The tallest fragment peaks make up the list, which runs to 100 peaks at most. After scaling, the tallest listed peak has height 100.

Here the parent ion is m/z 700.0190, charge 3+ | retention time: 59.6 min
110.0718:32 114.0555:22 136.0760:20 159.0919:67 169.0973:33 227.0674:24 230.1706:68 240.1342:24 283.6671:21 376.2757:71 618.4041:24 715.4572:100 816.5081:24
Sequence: (+42.01)-AEDWEAAPAVAETPEIK(+229.16)
Probability correct: 90%
Formula: C91[13C]4H145N20[15N]O32 | Explained intensity: 82% | Bond coverage: 5 of 16 | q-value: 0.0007 | From protein: Small ribosomal subunit protein uS7 (rps5, Q8JHH3) | Precursor neutral mass: 2097.035 Da
What each peak is:
715.4572	y4
376.2757	y1
230.1706	intact tag
159.0919	imm(W)
169.0973	AP internal
240.1342	AAP internal
816.5081	y5
618.4041	y3
114.0555	b1

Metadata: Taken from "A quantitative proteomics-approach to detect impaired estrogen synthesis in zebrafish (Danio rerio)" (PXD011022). The sample comes from Danio rerio. Tissue homogenized in urea/thiourea/CHAPS/TEAB; TCEP reduction, iodoacetamide alkylation, overnight trypsin digestion; TMT-6plex labelling and pooling; nanoLC gradient 5–95% acetonitrile, data-dependent acquisition on Q Exactive. Recorded for this sample: material: liver; time: 21 days exposure. Protease: trypsin. Measured on Q Exactive.